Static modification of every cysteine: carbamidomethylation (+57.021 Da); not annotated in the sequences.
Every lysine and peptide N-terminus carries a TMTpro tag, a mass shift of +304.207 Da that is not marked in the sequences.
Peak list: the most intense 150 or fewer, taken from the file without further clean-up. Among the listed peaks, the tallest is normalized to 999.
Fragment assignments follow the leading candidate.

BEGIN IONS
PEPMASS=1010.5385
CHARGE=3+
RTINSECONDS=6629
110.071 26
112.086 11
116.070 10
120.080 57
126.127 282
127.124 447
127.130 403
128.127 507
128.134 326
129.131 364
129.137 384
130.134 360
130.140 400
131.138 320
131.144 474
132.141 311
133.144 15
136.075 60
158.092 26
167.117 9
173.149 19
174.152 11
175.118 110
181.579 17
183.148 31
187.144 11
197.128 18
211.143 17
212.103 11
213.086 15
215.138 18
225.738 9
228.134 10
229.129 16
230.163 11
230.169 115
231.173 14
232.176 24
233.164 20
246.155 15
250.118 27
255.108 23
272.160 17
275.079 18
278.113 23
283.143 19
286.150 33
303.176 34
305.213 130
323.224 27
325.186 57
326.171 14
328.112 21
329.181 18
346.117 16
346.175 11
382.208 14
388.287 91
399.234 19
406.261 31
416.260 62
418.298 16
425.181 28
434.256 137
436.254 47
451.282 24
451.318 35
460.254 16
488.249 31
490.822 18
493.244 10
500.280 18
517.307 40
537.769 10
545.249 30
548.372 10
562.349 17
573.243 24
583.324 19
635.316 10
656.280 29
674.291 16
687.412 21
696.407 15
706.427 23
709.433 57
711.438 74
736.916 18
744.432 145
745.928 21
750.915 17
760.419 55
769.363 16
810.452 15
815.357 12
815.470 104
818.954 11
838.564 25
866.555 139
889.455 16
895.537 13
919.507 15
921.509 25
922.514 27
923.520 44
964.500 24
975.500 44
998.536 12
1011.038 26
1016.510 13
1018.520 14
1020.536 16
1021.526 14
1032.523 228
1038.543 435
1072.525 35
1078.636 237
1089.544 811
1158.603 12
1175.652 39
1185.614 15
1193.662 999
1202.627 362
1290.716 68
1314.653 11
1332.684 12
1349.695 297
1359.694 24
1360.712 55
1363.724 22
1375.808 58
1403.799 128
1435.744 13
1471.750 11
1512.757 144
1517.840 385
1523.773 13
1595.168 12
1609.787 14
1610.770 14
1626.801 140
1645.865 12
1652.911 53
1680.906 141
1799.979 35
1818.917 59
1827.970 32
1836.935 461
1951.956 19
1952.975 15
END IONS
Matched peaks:
175.118 → y1
246.155 → y2
303.176 → y3
416.260 → y4
517.307 → y5
687.412 → y7
744.432 → y8
815.470 → y9
975.500 → y10
488.249 → y10^2
1032.523 → y11
1089.544 → y12
1202.627 → y13
1349.695 → y14
1512.757 → y15
1626.801 → y16
1836.935 → y18
1951.956 → y19
434.256 → b1
866.555 → b2
1078.636 → b4
1193.662 → b5
1290.716 → b6
1403.799 → b7
1517.840 → b8
1680.906 → b9
1827.970 → b10
158.092 → y1-NH3
229.129 → y2-NH3
286.150 → y3-NH3
399.234 → y4-NH3
500.280 → y5-NH3
1072.525 → y12-NH3
1609.787 → y16-NH3
1818.917 → y18-H2O
1175.652 → b5-H2O
750.915 → b8-NH3^2
406.261 → a1
838.564 → a2
1375.808 → a7
1652.911 → a9
1799.979 → a10
183.148 → int. PL-CO
187.144 → int. LT-CO
197.128 → int. LT-H2O
211.143 → int. PL
213.086 → int. PD
215.138 → int. LT
228.134 → int. LN
250.118 → int. NY-CO
272.160 → int. GLT
275.079 → int. GGC
278.113 → int. NY
325.186 → int. PLN
326.171 → int. DPL
328.112 → int. PDD
329.181 → int. GGLT
346.117 → int. GGCA
425.181 → int. NYF
635.316 → int. PLNYF
112.086 → R-NH3 immonium
120.080 → F immonium
136.075 → Y immonium
305.213 → intact tag
126.127 → tag reporter
127.124 → tag reporter
127.130 → tag reporter
128.127 → tag reporter
128.134 → tag reporter
129.131 → tag reporter
129.137 → tag reporter
130.134 → tag reporter
130.140 → tag reporter
131.138 → tag reporter
131.144 → tag reporter
132.141 → tag reporter
133.144 → tag reporter
1952.975 → y19+i
Best hit: EKPDDPLNYFIGGCAGGLTLGAR - confident
PTMs: only the fixed ones | Theoretical neutral mass: 3028.5937 Da | Precursor mass error: -0.0 ppm | Share of listed intensity explained: 84% | Cleavages seen: 20 of 22 | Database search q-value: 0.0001 | Neutral mass: 3028.594 Da | Order not shown by the fragments: P3-D4, G17-L18

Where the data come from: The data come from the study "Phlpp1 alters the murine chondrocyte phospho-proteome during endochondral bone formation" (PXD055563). Sample from Mus musculus. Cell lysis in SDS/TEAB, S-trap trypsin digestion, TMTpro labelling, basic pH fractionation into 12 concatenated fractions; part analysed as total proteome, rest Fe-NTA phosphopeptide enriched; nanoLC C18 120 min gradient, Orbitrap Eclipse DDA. Recorded for this sample: material: chondrocytes; extract: total protein (unenriched); fraction: 11. The proteins were cleaved with trypsin.